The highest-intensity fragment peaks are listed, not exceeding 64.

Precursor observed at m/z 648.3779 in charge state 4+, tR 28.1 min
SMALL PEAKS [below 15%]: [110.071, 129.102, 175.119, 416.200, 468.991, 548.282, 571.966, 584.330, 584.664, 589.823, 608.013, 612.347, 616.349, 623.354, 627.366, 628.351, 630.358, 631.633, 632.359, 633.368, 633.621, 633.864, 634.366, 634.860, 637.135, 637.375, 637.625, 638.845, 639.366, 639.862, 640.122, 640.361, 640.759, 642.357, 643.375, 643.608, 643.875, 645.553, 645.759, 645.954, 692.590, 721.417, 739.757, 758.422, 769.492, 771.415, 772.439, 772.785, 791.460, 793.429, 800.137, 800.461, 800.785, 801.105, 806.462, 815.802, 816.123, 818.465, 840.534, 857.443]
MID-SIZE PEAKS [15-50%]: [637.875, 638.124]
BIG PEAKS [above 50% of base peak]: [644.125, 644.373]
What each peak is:
175.119 y1+
769.492 y7+
840.534 y8+
721.417 y19+++
589.823 b11++
584.330 b15+++
608.013 b16+++
640.361 b17+++
772.439 b21+++
643.875 parent-H2O++++
644.125 parent-NH3++++
110.071 immonium H
584.664 b15+++ iso1
644.373 parent-NH3++++ iso1
Peptide matches:
* KSGRSAHQVARYRPRAPIIAVTR: 90%
Modified residues: none; Formula: C112H192N42O29; Theoretical neutral mass: 2589.4840 Da; Precursor mass error: -0.6 ppm; Share of listed intensity explained: 44%; Cleavages seen: 7 of 22; Protein: Pyruvate kinase PKM (PKM, P14618); Residues: 433-455; Measured neutral mass: 2589.482 Da

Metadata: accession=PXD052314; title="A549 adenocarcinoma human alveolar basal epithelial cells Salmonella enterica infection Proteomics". Species in the dataset: Escherichia coli and Homo sapiens. Sample preparation did not include digestion with a protease. For these measurements the instrument was Orbitrap Exploris 480 and fragmentation was done by HCD.